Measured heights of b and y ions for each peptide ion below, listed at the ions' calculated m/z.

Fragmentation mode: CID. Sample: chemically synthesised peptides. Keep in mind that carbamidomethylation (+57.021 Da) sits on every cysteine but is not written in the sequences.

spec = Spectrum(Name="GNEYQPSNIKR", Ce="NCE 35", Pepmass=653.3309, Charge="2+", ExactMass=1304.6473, ms2=[(301.114,77,"b3"),(303.214,23,"y2"),(309.190,1,"y5++"),(357.716,11,"y6++"),(416.298,19,"y3"),(464.178,64,"b4"),(503.277,83,"y8++"),(530.341,34,"y4"),(566.275,1,"b10++"),(567.799,63,"y9++"),(592.236,69,"b5"),(617.373,29,"y5"),(624.820,19,"y10++"),(689.289,4,"b6"),(714.426,999,"y6"),(776.321,3,"b7"),(842.484,212,"y7"),(890.364,5,"b8"),(1003.448,16,"b9"),(1005.548,74,"y8"),(1131.543,8,"b10"),(1134.590,11,"y9"),(1248.633,1,"y10")])

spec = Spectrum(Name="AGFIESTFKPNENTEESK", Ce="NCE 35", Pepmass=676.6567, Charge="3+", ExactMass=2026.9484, ms2=[(234.145,12,"y2"),(276.134,88,"b3"),(297.142,2,"y5++"),(354.164,2,"y6++"),(363.187,6,"y3"),(389.218,75,"b4"),(491.256,21,"b9++"),(492.230,12,"y4"),(518.261,83,"b5"),(524.233,187,"y9++"),(588.281,69,"y10++"),(593.278,21,"y5"),(605.293,34,"b6"),(661.815,97,"y11++"),(706.341,23,"b7"),(707.321,25,"y6"),(712.339,90,"y12++"),(718.346,7,"b13++"),(755.855,628,"y13++"),(768.870,5,"b14++"),(820.376,999,"y14++"),(833.391,12,"b15++"),(836.363,17,"y7"),(853.409,37,"b8"),(876.918,418,"y15++"),(897.913,11,"b16++"),(941.429,8,"b17++"),(950.406,58,"y8"),(950.452,58,"y16++"),(978.963,41,"y17++"),(981.504,42,"b9"),(1047.459,63,"y9"),(1078.557,1,"b10"),(1175.554,2,"y10"),(1192.600,1,"b11"),(1321.642,1,"b12"),(1322.622,1,"y11"),(1435.685,1,"b13")])

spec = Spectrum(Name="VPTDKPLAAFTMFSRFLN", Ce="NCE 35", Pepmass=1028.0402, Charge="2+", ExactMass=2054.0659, ms2=[(298.176,10,"b3"),(393.213,3,"y3"),(413.203,241,"b4"),(447.258,3,"b9++"),(541.298,286,"b5"),(549.314,30,"y4"),(571.316,2,"b11++"),(581.789,2,"y9++"),(617.308,4,"y10++"),(636.346,78,"y5"),(638.351,22,"b6"),(709.368,4,"y12++"),(710.371,4,"b13++"),(751.435,79,"b7"),(757.895,11,"y13++"),(783.415,120,"y6"),(821.942,818,"y14++"),(822.472,818,"b8"),(831.937,126,"b15++"),(879.456,114,"y15++"),(893.509,170,"b9"),(905.471,179,"b16++"),(914.455,107,"y7"),(929.980,160,"y16++"),(962.013,999,"b17++"),(978.506,332,"y17++"),(1015.503,71,"y8"),(1040.578,58,"b10"),(1141.625,52,"b11"),(1162.571,226,"y9"),(1233.609,265,"y10"),(1272.666,69,"b12"),(1304.646,148,"y11"),(1417.730,58,"y12"),(1419.734,79,"b13"),(1506.766,17,"b14"),(1514.782,943,"y13"),(1642.877,84,"y14"),(1662.867,8,"b15"),(1757.904,19,"y15"),(1809.936,1,"b16"),(1858.952,26,"y16"),(1923.020,1,"b17")])

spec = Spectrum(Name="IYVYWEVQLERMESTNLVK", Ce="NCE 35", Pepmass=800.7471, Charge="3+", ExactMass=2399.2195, ms2=[(246.181,7,"y2"),(277.155,227,"b2"),(287.682,1,"y5++"),(331.198,23,"y6++"),(359.265,8,"y3"),(376.223,162,"b3"),(461.239,4,"y8++"),(473.308,15,"y4"),(539.286,238,"b4"),(539.290,238,"y9++"),(574.356,35,"y5"),(603.811,108,"y10++"),(660.353,141,"y11++"),(661.388,150,"y6"),(724.382,152,"y12++"),(725.366,128,"b5"),(740.385,229,"b11++"),(773.917,132,"y13++"),(790.430,75,"y7"),(805.905,9,"b12++"),(838.438,220,"y14++"),(854.408,50,"b6"),(870.427,60,"b13++"),(913.943,21,"b14++"),(921.471,93,"y8"),(931.477,999,"y15++"),(953.477,45,"b7"),(964.467,10,"b15++"),(1077.572,36,"y9"),(1078.030,36,"b17++"),(1081.535,41,"b8"),(1144.075,198,"y18++"),(1194.619,40,"b9"),(1206.615,2,"y10"),(1319.699,3,"y11"),(1323.662,37,"b10"),(1447.757,1,"y12"),(1479.763,5,"b11"),(1546.826,1,"y13"),(1610.804,2,"b12"),(1675.868,1,"y14"),(1739.846,1,"b13"),(1826.878,1,"b14"),(1927.926,1,"b15")])

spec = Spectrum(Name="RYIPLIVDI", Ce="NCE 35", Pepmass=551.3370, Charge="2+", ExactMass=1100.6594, ms2=[(247.129,529,"y2"),(265.658,1,"b4++"),(320.172,1,"b2"),(322.200,4,"b5++"),(346.197,354,"y3"),(378.742,263,"b6++"),(428.276,601,"b7++"),(433.256,369,"b3"),(459.281,105,"y4"),(485.790,671,"b8++"),(530.309,12,"b4"),(572.365,6,"y5"),(643.393,196,"b5"),(669.418,283,"y6"),(756.477,814,"b6"),(782.502,4,"y7"),(855.545,999,"b7"),(945.566,1,"y8"),(970.572,360,"b8")])

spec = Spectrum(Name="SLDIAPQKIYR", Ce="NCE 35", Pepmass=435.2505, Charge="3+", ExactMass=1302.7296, ms2=[(175.119,1,"y1"),(201.123,86,"b2"),(226.137,1,"y3++"),(290.184,1,"y4++"),(316.150,22,"b3"),(338.182,3,"y2"),(354.214,1,"y5++"),(402.740,15,"y6++"),(427.243,1,"b8++"),(429.234,6,"b4"),(438.259,2,"y7++"),(451.266,3,"y3"),(483.785,1,"b9++"),(494.801,47,"y8++"),(500.271,2,"b5"),(552.314,999,"y9++"),(565.316,1,"b10++"),(579.361,3,"y4"),(597.324,1,"b6"),(608.856,4,"y10++"),(707.420,1,"y5"),(725.383,1,"b7"),(804.473,1,"y6"),(853.478,1,"b8"),(875.510,1,"y7")])